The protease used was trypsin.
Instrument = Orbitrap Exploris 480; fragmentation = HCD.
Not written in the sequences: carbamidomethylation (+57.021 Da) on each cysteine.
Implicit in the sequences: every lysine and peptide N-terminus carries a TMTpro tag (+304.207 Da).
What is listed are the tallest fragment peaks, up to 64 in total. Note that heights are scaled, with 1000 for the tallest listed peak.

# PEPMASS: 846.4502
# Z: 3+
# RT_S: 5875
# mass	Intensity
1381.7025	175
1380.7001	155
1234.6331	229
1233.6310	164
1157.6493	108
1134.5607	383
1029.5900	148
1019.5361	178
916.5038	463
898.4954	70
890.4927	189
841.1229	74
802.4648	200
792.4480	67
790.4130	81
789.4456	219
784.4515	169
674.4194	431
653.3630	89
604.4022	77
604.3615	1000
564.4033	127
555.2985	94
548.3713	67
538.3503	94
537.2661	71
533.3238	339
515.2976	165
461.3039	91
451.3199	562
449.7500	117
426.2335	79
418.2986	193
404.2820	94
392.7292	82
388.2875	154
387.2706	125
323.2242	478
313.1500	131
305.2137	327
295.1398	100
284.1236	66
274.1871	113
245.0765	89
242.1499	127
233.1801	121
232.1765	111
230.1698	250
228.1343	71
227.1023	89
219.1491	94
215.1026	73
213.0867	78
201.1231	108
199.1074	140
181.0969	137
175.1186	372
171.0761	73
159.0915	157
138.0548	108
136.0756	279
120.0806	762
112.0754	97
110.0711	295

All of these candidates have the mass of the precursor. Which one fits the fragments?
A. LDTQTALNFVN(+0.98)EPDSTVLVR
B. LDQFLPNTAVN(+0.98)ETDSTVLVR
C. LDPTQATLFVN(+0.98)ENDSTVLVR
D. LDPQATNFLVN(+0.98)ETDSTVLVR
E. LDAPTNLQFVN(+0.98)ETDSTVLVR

E, that is, LDAPTNLQFVN(+0.98)ETDSTVLVR. How many b and y ions does each candidate match? 7 for A, 11 for B, 7 for C, 11 for D and 17 for E.

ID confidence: very high
Identified fragments: 175.1186 y1, 274.1871 y2, 387.2706 y3, 674.4194 y6, 789.4456 y7, 890.4927 y8, 1019.5361 y9, 1134.5607 y10, 1233.6310 y11, 1380.7001 y12, 418.2986 b1, 533.3238 b2, 604.3615 b3, 802.4648 b5, 916.5038 b6, 1029.5900 b7, 1157.6493 b8, 784.4515 b5-H2O, 898.4954 b6-H2O, 181.0969 internal-PT-H2O, 199.1074 internal-PT, 201.1231 internal-TV, 215.1026 internal-VN(+0.98), 228.1343 internal-NL, 242.1499 internal-LQ, 245.0765 internal-N(+0.98)E, 284.1236 internal-DAP, 295.1398 internal-PTN-H2O, 313.1500 internal-PTN, 426.2335 internal-PTNL, 120.0806 imm. F, 305.2137 whole tag, 1234.6331 y11 iso1, 1381.7025 y12 iso1